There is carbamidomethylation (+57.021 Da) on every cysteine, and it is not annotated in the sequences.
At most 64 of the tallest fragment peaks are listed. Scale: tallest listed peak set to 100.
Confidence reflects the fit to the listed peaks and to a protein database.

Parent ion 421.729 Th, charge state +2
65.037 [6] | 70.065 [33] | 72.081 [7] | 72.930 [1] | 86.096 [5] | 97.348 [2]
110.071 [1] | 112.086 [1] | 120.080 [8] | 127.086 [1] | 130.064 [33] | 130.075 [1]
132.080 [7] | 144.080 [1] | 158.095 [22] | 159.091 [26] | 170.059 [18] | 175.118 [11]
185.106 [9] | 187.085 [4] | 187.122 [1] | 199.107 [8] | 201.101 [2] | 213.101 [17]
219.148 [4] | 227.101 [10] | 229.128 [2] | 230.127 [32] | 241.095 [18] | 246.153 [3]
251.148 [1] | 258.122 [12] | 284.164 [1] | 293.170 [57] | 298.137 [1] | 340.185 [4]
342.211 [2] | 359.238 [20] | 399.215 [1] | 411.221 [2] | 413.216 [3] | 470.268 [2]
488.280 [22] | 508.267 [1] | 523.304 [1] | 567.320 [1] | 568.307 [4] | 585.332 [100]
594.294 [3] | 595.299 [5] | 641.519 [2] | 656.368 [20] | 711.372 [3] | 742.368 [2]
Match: WAPELAR
Est. probability: 0.99
Molecular formula: C39H59N11O10; Explained intensity: 68%
Fragment assignments: y1 +R at 175.118, y2 +A at 246.153, y3 +L at 359.238, y4 +E at 488.280, y5 +P at 585.332, y5++ at 293.170, y6 +A at 656.368, b2 +WA at 258.122, y2-NH3 at 229.128, y3-NH3 at 342.211, y4-H2O at 470.268, y5-H2O at 567.320, y5-NH3 at 568.307, y5-H2O++ at 284.164, a2 at 230.127, parent-NH3++ at 413.216, int(PE-CO) at 199.107, int(PE) at 227.101, int(APE) at 298.137, int(PEL) at 340.185, int(APEL) at 411.221, immonium P at 70.065, immonium L/I at 86.096, immonium R-NH3 at 112.086, immonium W at 159.091

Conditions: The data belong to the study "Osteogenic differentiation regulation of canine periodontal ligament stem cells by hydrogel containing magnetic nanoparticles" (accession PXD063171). Biological source: Canis lupus lupus. Recorded for this sample: material: periodontal ligament stem cells. Protein cleavage by trypsin. Source instrument: Q Exactive.